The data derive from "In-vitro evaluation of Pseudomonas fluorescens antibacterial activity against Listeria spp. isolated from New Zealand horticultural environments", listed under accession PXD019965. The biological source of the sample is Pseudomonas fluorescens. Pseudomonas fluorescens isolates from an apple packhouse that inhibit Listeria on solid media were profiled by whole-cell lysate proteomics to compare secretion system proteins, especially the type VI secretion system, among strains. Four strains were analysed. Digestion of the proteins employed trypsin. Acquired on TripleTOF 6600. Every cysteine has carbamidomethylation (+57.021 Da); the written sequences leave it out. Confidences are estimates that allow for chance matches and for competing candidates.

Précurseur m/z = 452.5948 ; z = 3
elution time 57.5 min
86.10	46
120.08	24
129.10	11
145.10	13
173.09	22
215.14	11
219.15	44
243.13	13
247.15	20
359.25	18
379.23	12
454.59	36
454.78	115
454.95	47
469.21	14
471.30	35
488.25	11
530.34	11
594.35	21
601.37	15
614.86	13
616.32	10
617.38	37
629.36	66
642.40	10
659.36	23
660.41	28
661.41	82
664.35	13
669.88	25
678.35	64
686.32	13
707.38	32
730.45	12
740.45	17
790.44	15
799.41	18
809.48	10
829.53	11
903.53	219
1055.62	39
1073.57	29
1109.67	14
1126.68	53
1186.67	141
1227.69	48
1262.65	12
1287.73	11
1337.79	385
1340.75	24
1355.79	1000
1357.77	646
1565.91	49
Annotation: imm(L/I) (86.10); y3 (359.25); b5-17 (469.21); y8^2+ (471.30); y5 (601.37); y6-17 (740.45); y9 (1055.62); y10-17 (1109.67); y10 (1126.68); prec (1355.79)
Hits: {"QTANAIRELAIR": "45%", "QTANAIRELALR": "45%"}
Mass alone cannot separate the I and L versions.